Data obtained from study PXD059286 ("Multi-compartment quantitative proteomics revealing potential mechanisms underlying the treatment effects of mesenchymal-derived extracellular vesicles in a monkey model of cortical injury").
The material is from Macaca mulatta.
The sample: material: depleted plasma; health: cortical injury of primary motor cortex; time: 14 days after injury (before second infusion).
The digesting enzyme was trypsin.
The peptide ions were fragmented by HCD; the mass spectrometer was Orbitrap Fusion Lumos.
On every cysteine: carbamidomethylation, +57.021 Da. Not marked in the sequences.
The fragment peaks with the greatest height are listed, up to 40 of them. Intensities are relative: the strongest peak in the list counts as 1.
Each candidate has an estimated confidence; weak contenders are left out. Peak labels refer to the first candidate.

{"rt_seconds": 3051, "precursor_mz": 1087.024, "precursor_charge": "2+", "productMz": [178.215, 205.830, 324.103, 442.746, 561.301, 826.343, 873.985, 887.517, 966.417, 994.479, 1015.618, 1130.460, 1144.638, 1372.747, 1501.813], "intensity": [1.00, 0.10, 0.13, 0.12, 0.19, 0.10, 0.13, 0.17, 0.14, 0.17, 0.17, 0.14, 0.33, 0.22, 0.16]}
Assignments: 561.301 = y5 | 887.517 = y8 | 994.479 = y16++ | 1015.618 = y9 | 1144.638 = y10 | 1372.747 = y12 | 1501.813 = y13
Likeliest peptide: GQYCYELDEKAVRPGYPK [high, 90%]
Matched intensity: 43%
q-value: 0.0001
Neutral mass: 2172.033 Da